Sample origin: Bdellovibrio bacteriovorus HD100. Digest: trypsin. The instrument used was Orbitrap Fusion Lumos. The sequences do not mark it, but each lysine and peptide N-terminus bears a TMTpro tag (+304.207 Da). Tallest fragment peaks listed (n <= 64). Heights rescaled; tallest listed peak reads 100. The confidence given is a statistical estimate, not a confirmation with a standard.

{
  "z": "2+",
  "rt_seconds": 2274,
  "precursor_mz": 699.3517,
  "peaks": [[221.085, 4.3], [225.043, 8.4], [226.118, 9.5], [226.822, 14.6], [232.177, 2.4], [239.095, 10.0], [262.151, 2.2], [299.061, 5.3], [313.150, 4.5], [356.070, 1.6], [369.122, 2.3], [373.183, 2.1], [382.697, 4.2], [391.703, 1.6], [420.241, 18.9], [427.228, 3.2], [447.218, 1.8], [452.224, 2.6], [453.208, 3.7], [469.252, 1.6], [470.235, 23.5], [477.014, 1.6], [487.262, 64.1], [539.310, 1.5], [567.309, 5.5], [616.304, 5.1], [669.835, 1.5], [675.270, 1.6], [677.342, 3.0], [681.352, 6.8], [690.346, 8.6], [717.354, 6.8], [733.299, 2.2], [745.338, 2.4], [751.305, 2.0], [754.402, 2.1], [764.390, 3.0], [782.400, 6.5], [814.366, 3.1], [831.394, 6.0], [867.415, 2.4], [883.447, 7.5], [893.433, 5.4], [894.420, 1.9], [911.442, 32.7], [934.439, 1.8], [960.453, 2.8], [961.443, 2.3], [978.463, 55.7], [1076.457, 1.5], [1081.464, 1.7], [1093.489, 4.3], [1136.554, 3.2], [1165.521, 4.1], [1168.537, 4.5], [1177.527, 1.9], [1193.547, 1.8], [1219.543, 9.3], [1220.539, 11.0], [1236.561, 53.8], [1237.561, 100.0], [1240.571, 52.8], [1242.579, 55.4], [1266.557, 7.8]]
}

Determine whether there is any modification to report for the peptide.
No, there is none to report.

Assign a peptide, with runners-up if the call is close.
- DFNTEPQSR, probability 99%

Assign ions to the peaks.
262.151 y2 | 487.262 y4 | 616.304 y5 | 717.354 y6 | 831.394 y7 | 978.463 y8 | 420.241 b1 | 567.309 b2 | 681.352 b3 | 782.400 b4 | 911.442 b5 | 1136.554 b7 | 373.183 y3-NH3 | 469.252 y4-H2O | 470.235 y4-NH3 | 814.366 y7-NH3 | 960.453 y8-H2O | 961.443 y8-NH3 | 764.390 b4-H2O | 893.433 b5-H2O | 894.420 b5-NH3 | 539.310 a2 | 754.402 a4 | 883.447 a5 | 690.346 precursor-H2O++ | 313.150 PQS internal

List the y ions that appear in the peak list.
y2, y4, y5, y6, y7 and y8.

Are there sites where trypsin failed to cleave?
There are none.